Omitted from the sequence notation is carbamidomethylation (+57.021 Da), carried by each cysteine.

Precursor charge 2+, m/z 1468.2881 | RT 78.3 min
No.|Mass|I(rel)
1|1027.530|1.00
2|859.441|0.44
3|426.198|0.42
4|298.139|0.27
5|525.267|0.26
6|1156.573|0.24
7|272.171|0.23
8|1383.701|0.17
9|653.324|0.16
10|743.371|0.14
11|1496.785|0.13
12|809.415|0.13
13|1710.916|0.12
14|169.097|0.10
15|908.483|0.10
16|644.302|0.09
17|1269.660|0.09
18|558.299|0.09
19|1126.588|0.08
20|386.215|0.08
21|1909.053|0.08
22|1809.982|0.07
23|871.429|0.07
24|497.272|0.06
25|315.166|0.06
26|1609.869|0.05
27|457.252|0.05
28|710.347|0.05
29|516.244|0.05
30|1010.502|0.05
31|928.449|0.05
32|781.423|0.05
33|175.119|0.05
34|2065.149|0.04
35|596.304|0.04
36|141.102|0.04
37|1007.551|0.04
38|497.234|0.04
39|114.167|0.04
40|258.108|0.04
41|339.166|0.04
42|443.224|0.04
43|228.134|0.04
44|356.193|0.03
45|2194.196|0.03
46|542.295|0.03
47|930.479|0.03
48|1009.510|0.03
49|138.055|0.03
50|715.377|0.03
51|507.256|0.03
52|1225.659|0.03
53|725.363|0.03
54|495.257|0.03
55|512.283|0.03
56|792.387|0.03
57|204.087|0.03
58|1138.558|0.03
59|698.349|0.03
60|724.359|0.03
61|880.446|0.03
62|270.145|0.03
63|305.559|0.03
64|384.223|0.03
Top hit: FAPAEQVQGVVVTLLNLEPAPGFTANPR - 99%
PTMs: none; Chemical formula: C134H211N35O39; Monoisotopic mass: 2934.5603 Da; Mass error: +0.4 ppm; Intensity explained: 82%; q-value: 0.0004; From protein: Cartilage intermediate layer protein 2 (Cilp2, D3Z7H8); Neutral mass: 2934.562 Da
Peak assignments:
- y1, 175.12
- y2, 272.17
- y3, 386.22
- y4, 457.25
- y5, 558.30
- y8, 859.44
- y9, 930.48
- y11, 1156.57
- y12, 1269.66
- y13, 1383.70
- y14, 1496.79
- y15, 1609.87
- y16, 1710.92
- y17, 1809.98
- y20, 2065.15
- b5, 516.24
- b6, 644.30
- b7, 743.37
- b8, 871.43
- b9, 928.45
- b10, 1027.53
- b11, 1126.59
- b12, 1225.66
- b18, 1909.05
- y11-H2O, 1138.56
- b7-H2O, 725.36
- b10-H2O, 1009.51
- b10-NH3, 1010.50
- a7, 715.38
- internal AP-CO, 141.10
- internal AP, 169.10
- internal QV, 228.13
- internal EQ, 258.11
- internal PAE, 298.14
- internal QVQ, 356.19
- internal VQGV, 384.22
- internal PAEQ, 426.20
- internal PAEQV, 525.27
- internal PAEQVQ, 653.32

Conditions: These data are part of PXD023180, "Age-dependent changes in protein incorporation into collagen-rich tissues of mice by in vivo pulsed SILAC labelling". The sample was obtained from Mus musculus. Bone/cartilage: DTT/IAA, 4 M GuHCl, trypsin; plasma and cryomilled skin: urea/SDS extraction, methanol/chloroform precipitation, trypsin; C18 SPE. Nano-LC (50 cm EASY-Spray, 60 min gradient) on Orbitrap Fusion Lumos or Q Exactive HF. Recorded for this sample: treatment: pulsed SILAC heavy lysine diet. Peptides were generated by digestion with trypsin. Tandem mass spectra were obtained by HCD.